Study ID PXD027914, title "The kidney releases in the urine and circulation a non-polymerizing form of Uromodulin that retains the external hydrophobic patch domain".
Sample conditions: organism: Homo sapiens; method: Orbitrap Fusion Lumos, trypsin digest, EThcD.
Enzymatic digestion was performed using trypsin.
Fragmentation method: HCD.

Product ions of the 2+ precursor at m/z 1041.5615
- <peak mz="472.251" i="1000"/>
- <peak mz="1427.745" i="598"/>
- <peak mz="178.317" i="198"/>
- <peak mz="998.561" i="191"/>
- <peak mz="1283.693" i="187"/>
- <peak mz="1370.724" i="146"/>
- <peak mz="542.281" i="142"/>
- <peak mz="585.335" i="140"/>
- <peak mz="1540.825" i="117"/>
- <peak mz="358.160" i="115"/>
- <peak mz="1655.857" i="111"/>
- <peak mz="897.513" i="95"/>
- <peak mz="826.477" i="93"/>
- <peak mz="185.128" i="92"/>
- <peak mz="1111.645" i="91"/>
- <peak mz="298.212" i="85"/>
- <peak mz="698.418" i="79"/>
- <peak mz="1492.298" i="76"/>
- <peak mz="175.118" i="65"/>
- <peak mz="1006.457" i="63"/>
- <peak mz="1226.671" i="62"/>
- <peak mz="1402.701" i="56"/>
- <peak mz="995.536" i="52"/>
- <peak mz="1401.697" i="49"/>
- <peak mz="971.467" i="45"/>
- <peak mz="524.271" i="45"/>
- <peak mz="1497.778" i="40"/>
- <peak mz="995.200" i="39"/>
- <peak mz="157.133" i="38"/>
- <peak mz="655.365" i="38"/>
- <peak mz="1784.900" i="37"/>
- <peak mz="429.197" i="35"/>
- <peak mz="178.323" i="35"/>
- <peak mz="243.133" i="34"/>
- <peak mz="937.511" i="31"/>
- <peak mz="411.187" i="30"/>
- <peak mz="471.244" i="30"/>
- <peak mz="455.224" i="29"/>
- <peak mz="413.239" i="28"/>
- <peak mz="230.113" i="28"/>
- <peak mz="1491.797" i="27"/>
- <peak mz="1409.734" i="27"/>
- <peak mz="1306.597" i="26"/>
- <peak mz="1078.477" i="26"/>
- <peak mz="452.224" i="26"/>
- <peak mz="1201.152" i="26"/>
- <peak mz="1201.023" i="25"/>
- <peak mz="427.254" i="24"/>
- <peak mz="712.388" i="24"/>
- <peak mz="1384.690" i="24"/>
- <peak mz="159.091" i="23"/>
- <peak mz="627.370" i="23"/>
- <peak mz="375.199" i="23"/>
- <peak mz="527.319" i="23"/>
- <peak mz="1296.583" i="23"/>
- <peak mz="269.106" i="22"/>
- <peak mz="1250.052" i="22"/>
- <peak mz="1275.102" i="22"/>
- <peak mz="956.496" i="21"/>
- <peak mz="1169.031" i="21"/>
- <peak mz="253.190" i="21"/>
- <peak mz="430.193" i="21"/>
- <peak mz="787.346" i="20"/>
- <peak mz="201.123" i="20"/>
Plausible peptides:
1. ALLEDIGSGDITAQLIPAER [possible, 50%]
2. ALLEDLGSGDITAQLIPAER [possible, 50%]
I/L variants: identical fragment masses.
Neutral mass: 2081.108 Da
Marked peaks under the best match: y1 at 175.12; y3 at 375.20; y4 at 472.25; y5 at 585.34; y6 at 698.42; y7 at 826.48; y8 at 897.51; y9 at 998.56; y10 at 1111.65; y11 at 1226.67; y12 at 1283.69; y13 at 1370.72; y14 at 1427.75; y15 at 1540.83; y16 at 1655.86; y17 at 1784.90; b2 at 185.13; b3 at 298.21; b4 at 427.25; b5 at 542.28; b6 at 655.37; b7 at 712.39; b10 at 971.47; b14 at 1384.69; b15 at 1497.78; y4-NH3 at 455.22; y14-H2O at 1409.73; b5-H2O at 524.27; a2 at 157.13; a6 at 627.37; int. LE at 243.13; int. LED at 358.16; int. LLED at 471.24